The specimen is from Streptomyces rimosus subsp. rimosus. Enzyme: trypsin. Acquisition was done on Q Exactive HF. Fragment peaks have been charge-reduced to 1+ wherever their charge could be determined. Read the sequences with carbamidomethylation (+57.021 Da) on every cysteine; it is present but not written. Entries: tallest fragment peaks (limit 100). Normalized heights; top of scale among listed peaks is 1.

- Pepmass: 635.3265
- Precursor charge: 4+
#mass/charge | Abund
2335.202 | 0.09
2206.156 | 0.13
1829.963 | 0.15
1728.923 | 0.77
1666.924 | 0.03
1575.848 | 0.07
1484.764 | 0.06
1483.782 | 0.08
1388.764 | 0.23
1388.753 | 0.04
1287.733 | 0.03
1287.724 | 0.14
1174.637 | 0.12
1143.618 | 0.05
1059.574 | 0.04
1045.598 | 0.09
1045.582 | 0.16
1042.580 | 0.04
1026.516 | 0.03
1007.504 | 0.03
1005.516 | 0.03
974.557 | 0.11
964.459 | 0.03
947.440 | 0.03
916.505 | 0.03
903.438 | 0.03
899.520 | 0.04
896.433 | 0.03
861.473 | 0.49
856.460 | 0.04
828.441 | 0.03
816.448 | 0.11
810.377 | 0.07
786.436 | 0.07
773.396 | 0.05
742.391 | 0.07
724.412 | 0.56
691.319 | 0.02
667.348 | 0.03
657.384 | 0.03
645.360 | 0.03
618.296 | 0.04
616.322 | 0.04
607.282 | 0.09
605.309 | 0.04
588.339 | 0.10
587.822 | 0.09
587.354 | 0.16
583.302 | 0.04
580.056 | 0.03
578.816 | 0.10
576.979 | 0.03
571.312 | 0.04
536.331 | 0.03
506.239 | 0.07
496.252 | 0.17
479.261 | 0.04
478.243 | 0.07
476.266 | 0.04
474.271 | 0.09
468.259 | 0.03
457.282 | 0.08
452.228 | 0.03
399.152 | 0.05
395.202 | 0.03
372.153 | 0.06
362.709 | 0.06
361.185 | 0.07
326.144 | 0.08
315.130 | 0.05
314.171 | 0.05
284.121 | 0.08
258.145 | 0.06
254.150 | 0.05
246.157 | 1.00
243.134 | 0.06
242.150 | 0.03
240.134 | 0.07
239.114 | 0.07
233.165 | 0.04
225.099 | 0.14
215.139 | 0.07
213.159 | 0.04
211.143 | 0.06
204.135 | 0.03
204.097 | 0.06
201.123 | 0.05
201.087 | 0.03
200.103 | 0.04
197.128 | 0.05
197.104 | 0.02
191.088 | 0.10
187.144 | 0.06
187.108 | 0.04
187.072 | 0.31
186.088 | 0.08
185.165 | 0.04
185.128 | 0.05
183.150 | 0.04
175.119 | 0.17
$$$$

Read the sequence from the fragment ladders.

A neutral mass of 2537.277 Da follows from the precursor at m/z 635.3265 with charge 4+.

Stepping through the y ions from the C-terminus, beginning from water plus a proton (19.018):
y1 175.119: +156.101 = R
y2 246.157: +71.038 = A
y3 361.185: +115.028 = D
y4 474.271: +113.086 = L/I
y5 587.354: +113.083 = L/I
y6 724.412: +137.058 = H
y7 861.473: +137.061 = H
y8 974.557: +113.084 = L/I
y9 1045.598: +71.041 = A
y10 1174.637: +129.039 = E
y11 1287.724: +113.087 = L/I
y12 1388.764: +101.040 = T
y 1728.923: +340.159 = a gap, not read here
y 1829.963: +101.040 = T
Taking the last y ion from MH+ leaves 708.32 = a gap, not read here

b series read N-terminus first; origin at a proton (1.007):
b 187.072: +186.065 = maybe W, or A + D, or E + G; order not shown
b 315.130: +128.058 = Q
b 372.153: +57.023 = G
b 810.377: +438.224 = a gap, not read here
b 964.459: +154.082 = maybe G + P; order not shown

Given the precursor mass, the b ion at 372.153 and the y ion at 1829.963 break bonds that are 337.18 apart: a gap, not read here
Given the precursor mass, the b ion at 964.459 and the y ion at 1388.764 break bonds that are 186.07 apart: W

Reading, N- to C-terminus: [186.065 Da]QG[337.18 Da]T[154.082 Da]WTLEALHHLLDAR (unresolved stretches are given as masses). L = Leu or Ile.

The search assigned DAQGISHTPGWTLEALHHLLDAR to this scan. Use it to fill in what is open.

DA accounts for the 186.065 gap (calc. 186.064).
ISH accounts for the 337.18 gap (calc. 337.175).
PG accounts for the 154.082 gap (calc. 154.074).
Peptide mass: 2537.278 Da (calculated).

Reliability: very high, 99%
Annotation:
175.119  y1
185.128  internal-AL
186.088  internal-QG
187.072  b2
187.144  internal-TL-CO
197.104  internal-SH-CO
197.128  internal-TL-H2O
200.103  internal-AQ
201.087  internal-EA
201.123  internal-IS
215.139  internal-TL
225.099  internal-SH
239.114  internal-HT
240.134  internal-GIS-H2O
243.134  internal-LE
246.157  y2
258.145  internal-GIS
314.171  internal-LEA
315.130  b3
361.185  y3
362.709  y6^2
372.153  b4
395.202  internal-GISH
474.271  y4
479.261  internal-HLLD
576.979  y15^3
578.816  y10-H2O^2
587.354  y5
587.822  y10^2
691.319  b7-H2O
724.412  y6
810.377  b8
856.460  y15-NH3^2
861.473  y7
964.459  b10
974.557  y8
1045.598  y9
1174.637  y10
1287.724  y11
1388.764  y12
1728.923  y15
1829.963  y16
2206.156  y20-H2O
2335.202  y21-NH3